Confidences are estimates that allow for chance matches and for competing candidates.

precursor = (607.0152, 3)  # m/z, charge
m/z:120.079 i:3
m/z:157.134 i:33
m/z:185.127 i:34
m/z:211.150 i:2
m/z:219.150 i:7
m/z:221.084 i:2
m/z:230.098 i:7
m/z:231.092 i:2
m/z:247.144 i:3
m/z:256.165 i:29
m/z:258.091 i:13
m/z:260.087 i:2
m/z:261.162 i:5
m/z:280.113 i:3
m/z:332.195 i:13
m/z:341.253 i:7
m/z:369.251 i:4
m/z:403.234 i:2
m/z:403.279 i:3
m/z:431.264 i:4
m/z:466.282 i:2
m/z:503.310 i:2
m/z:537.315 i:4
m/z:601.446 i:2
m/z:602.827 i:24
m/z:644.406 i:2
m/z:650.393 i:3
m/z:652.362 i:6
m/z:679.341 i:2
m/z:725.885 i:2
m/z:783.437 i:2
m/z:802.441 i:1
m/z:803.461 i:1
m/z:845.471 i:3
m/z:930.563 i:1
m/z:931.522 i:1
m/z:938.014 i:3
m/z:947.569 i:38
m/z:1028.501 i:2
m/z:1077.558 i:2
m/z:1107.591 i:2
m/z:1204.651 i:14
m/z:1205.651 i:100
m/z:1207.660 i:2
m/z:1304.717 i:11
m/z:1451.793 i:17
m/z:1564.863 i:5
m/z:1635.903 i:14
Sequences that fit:
* ALAIFVPC[Carbamidomethyl]PSLIAYRK (very strong)
Theoretical neutral mass: 1818.0226 Da
Precursor error: +0.6 ppm
Matched intensity: 56%
Bonds covered: 10 of 15
Measured neutral mass: 1818.024 Da
Order taken from the database: A1-L2, P9-L11, Y14-K16
Fragment annotation: [(947.569, "y8"), (185.127, "b2"), (157.134, "a2"), (256.165, "b3"), (602.827, "y10++"), (1204.651, "y10"), (332.195, "int AIF"), (258.091, "int PC[Carbamidomethyl]"), (341.253, "a4"), (219.150, "int FV-CO"), (230.098, "int PC[Carbamidomethyl]-CO"), (652.362, "y11++"), (431.264, "int AIFV"), (537.315, "y4"), (369.251, "b4"), (650.393, "y5"), (120.079, "immonium F"), (247.144, "int FV"), (466.282, "y3"), (725.885, "y12++"), (1107.591, "y9")]

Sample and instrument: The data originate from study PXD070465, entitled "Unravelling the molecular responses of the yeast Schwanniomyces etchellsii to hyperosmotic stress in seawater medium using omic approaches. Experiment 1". The sample: organism: Schwanniomyces etchellsii; strain: CECT 11406; material: yeast cells. Enzyme used for proteolysis: trypsin. Spectrometer: TripleTOF 6600+.